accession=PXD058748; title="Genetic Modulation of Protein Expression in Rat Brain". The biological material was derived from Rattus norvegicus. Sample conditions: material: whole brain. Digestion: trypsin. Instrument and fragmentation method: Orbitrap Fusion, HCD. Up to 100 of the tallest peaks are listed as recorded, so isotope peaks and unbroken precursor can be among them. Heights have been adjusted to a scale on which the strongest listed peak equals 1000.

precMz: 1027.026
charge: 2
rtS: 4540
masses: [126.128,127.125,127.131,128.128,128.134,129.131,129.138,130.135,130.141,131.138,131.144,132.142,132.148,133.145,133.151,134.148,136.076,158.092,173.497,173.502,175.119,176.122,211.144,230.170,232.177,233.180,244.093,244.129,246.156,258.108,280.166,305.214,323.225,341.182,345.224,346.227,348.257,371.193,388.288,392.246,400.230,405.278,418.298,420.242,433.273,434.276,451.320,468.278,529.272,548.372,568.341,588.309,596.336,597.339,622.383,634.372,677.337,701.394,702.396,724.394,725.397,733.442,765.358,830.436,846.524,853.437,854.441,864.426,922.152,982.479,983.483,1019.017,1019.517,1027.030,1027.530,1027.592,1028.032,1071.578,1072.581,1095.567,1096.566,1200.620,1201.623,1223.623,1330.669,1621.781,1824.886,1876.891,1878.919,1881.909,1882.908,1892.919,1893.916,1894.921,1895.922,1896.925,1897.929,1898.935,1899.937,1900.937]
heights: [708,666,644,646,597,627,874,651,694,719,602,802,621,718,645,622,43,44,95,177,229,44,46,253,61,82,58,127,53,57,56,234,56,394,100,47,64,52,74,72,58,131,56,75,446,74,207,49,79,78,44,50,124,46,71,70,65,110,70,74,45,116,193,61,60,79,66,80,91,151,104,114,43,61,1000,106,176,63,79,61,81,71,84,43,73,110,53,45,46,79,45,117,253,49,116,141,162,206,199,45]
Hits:
* (tmtpro)-QYQEEIQELNEVAR [99%]
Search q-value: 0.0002 | Protein: FGFR1 oncogene partner 2 homolog (Fgfr1op2, Q6TA25) | Residues: 45-58 | Measured neutral mass: 2052.037 Da | Residues the ladder does not order: N10-E11
Annotation:
* 126.128 = reporter
* 127.125 = reporter
* 127.131 = reporter
* 128.128 = reporter
* 128.134 = reporter
* 129.131 = reporter
* 129.138 = reporter
* 130.135 = reporter
* 130.141 = reporter
* 131.138 = reporter
* 131.144 = reporter
* 132.142 = reporter
* 132.148 = reporter
* 133.145 = reporter
* 133.151 = reporter
* 134.148 = reporter
* 136.076 = immonium Y
* 158.092 = y(1)-NH3
* 175.119 = y(1)
* 176.122 = y(1) 13C
* 246.156 = y(2)
* 305.214 = tag ion
* 345.224 = y(3)
* 346.227 = y(3) 13C
* 371.193 = internal-EIQ
* 405.278 = a(1)
* 433.273 = b(1)
* 434.276 = b(1) 13C
* 568.341 = a(2)
* 588.309 = y(5)
* 596.336 = b(2)
* 597.339 = b(2) 13C
* 701.394 = y(6)
* 702.396 = y(6) 13C
* 724.394 = b(3)
* 725.397 = b(3) 13C
* 830.436 = y(7)
* 853.437 = b(4)
* 854.441 = b(4) 13C
* 982.479 = b(5)
* 983.483 = b(5) 13C
* 1027.030 = parent^2+
* 1071.578 = y(9)
* 1072.581 = y(9) 13C
* 1095.567 = b(6)
* 1096.566 = b(6) 13C
* 1200.620 = y(10)
* 1201.623 = y(10) 13C
* 1223.623 = b(7)